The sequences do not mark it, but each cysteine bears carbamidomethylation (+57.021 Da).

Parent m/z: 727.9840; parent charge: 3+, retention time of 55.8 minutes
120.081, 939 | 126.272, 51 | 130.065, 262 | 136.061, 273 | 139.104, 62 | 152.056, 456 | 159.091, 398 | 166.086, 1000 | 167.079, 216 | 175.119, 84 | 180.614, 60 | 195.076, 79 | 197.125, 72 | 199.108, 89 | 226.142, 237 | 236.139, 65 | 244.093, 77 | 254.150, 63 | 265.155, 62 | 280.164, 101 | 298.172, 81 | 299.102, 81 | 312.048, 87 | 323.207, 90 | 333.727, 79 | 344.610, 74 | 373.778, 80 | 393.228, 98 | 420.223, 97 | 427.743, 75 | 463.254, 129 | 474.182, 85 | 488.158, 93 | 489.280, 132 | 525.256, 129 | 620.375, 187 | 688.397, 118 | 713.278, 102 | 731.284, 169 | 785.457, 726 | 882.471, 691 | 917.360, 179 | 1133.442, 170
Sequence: DKDDQEWESPS(ph)PPKPTVF
Conf.: high
Modified residues: phosphorylation on S11; Formula: C94H137N22O36P; Monoisotopic mass: 2180.9303 Da; Mass error: -0.1 ppm; Matched intensity: 59%; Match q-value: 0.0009; Source protein: Death-associated protein 1 (DAP, P51397); Position in protein: 41-58; Species: Homo sapiens; Peptide ends: one end was not made by the enzyme
Fragment matches: 166.086 [y1 +F], 265.155 [y2 +V], 463.254 [y4 +PT], 688.397 [y6 +PK], 785.457 [y7 +P], 393.228 [y7++], 525.256 [y9++ +PS(ph)], 474.182 [b4], 731.284 [b6 +QE], 917.360 [b7 +W], 1133.442 [b9 +ES], 427.743 [y8-H3PO4++], 713.278 [b6-H2O], 199.108 [internal-PT], 244.093 [internal-DQ], 323.207 [internal-PPK], 488.158 [internal-DDQE], 620.375 [internal-PPKPTV], 120.081 [imm. F], 159.091 [imm. W]

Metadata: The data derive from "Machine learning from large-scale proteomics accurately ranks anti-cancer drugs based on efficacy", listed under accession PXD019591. The material is from Homo sapiens. Sample details: material: cancer cell line. Digestion was done with trypsin. Data acquired on Q Exactive Plus.